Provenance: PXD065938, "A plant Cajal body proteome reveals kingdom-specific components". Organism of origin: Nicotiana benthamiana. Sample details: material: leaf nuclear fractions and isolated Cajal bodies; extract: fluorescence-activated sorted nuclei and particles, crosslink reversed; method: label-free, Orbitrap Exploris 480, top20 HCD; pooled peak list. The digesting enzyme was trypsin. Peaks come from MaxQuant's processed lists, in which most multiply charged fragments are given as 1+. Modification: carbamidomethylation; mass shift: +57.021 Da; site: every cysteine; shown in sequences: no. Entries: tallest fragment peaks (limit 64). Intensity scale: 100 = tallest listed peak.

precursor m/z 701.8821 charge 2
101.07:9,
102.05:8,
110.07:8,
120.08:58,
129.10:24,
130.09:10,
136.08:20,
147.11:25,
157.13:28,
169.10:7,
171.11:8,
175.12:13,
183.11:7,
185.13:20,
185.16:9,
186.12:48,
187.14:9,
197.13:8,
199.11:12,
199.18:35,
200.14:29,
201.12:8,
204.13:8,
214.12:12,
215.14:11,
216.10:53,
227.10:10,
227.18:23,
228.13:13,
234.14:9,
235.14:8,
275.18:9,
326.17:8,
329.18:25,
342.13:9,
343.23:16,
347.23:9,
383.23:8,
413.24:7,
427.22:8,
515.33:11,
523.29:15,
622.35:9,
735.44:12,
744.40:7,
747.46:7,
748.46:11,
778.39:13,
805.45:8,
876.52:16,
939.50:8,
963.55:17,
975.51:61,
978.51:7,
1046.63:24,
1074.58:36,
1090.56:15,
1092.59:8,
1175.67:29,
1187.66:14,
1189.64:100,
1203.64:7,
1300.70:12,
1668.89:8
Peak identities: 147.11 (y1); 204.13 (y2); 523.29 (y5); 622.35 (y6); 735.44 (y7); 963.55 (y9); 1092.59 (y10); 1189.64 (y11); 214.12 (b2); 129.10 (y1-H2O); 130.09 (y1-NH3); 1074.58 (y10-H2O); 186.12 (a2); 326.17 (int VPE); 342.13 (int PED); 102.05 (imm. E); 136.08 (imm. Y)
Best hit: NVPEDILVGYVGK
Confidence in the match: 99%
Monoisotopic mass: 1401.7504 Da; Error: -0.5 ppm; Intensity explained: 33%; Bonds covered: 8 of 12; Neutral mass: 1401.750 Da; Order taken from the database: N1-V2, D5-I6, G9-V11